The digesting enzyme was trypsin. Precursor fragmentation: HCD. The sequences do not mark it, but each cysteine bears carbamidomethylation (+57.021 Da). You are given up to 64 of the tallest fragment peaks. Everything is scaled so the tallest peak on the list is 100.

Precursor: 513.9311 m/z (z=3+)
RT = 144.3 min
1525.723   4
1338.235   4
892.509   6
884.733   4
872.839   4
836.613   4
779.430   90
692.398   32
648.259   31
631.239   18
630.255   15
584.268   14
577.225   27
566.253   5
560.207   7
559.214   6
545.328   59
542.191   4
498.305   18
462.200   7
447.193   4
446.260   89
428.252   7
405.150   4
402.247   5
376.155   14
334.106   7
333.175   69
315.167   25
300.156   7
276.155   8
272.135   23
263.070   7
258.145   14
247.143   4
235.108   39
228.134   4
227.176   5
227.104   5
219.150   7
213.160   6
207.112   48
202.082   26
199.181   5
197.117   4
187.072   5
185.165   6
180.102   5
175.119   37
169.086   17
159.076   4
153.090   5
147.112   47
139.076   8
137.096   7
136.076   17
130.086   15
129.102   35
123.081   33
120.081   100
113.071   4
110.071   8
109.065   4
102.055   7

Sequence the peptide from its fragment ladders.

For the precursor at m/z 513.9311 in charge state 3+, the neutral mass is 1538.771 Da.

y series, read from the C-terminus, beginning at water plus a proton (19.018):
y1 147.112: +128.094 = K
y2 276.155: +129.043 = E
y3 333.175: +57.020 = G
y4 446.260: +113.085 = L/I
y5 545.328: +99.068 = V
y6 692.398: +147.070 = F
y7 779.430: +87.032 = S
y8 892.509: +113.079 = L/I
Gap between the last y ion and the whole peptide (MH+): 647.27 = an open gap

b ladder, starting at 1.007 for a proton, read from the N-terminus:
b2 202.082: +201.075 = maybe N + S; order not shown
b3 315.167: +113.085 = L/I
b4 462.200: +147.033 = M(+15.99)
b5 577.225: +115.025 = D
b6 648.259: +71.034 = A

Result: <201.075>LM[Oxidation]DALSFVLGEK, incomplete where a mass is shown. Any L could be I.

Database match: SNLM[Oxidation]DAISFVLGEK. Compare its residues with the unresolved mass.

SN accounts for the 201.075 gap (calc. 201.075).
Calculated mass 1538.765 Da; observed 1538.771 Da.

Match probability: 0.99
What each peak is: 102.055 -> immonium E; 120.081 -> immonium F; 129.102 -> y1-H2O; 130.086 -> y1-NH3; 147.112 -> y1; 159.076 -> int DA-CO; 185.165 -> int VL-CO; 187.072 -> int DA; 202.082 -> b2; 207.112 -> int SF-CO; 213.160 -> int VL; 219.150 -> int FV-CO; 228.134 -> int NL; 235.108 -> int SF; 247.143 -> int FV; 258.145 -> y2-H2O; 263.070 -> int M[Oxidation]D; 276.155 -> y2; 300.156 -> int DAI; 315.167 -> b3; 333.175 -> y3; 334.106 -> int M[Oxidation]DA; 376.155 -> int LM[Oxidation]D; 428.252 -> y4-H2O; 446.260 -> y4; 447.193 -> int LM[Oxidation]DA; 462.200 -> b4; 545.328 -> y5; 559.214 -> b5-H2O; 560.207 -> b5-NH3; 577.225 -> b5; 584.268 -> b6-CH4SO; 630.255 -> b6-H2O; 631.239 -> b6-NH3; 648.259 -> b6; 692.398 -> y6; 779.430 -> y7; 892.509 -> y8